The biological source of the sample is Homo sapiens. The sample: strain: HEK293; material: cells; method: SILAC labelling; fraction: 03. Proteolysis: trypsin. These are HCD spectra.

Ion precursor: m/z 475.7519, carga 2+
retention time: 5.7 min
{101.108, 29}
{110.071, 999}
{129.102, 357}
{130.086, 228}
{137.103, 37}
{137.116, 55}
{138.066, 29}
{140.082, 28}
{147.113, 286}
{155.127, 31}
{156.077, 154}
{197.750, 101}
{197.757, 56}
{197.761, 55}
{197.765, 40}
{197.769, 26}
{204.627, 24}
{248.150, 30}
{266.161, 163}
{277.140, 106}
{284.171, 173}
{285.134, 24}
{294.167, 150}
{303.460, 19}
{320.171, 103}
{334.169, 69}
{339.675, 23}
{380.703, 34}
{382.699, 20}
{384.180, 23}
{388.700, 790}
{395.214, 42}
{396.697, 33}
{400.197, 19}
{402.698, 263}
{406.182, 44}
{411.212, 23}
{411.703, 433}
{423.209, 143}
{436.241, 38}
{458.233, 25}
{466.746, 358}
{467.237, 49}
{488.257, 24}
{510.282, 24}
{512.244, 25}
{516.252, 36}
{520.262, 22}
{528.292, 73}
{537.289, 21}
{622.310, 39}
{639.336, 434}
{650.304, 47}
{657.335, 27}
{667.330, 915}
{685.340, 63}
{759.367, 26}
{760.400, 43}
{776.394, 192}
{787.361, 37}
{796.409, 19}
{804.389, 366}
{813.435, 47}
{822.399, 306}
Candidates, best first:
1. HREPFHK, probability 0.99
Monoisotopic mass: 949.4882 Da
Mass error: +1.1 ppm
Explained intensity: 67%
Bond coverage: 6 of 6
From protein: Leucine--tRNA ligase, mitochondrial (LARS2, Q15031)
Taxon: Homo sapiens
Observed mass: 949.489 Da
Residues whose order the peaks leave open: none
Annotation:
- imm(H), 110.071
- b5, 667.330
- a5, 639.336
- b6, 804.389
- p-H2O++, 466.746
- y1-H2O, 129.102
- y1, 147.113
- b6++, 402.698
- y1-NH3, 130.086
- a6, 776.394
- y2, 284.171
- y2-H2O, 266.161
- b2, 294.167
- b3, 423.209
- b2-NH3, 277.140
- y4, 528.292
- b5++, 334.169
- p-NH3++, 467.237
- b5-NH3, 650.304
- y6, 813.435
- b3-NH3, 406.182
- a3, 395.214
- b6-NH3, 787.361
- imm(K), 101.108
- y5, 657.335
- y4-H2O, 510.282
- int(FH), 285.134
- b4, 520.262
- y6-NH3, 796.409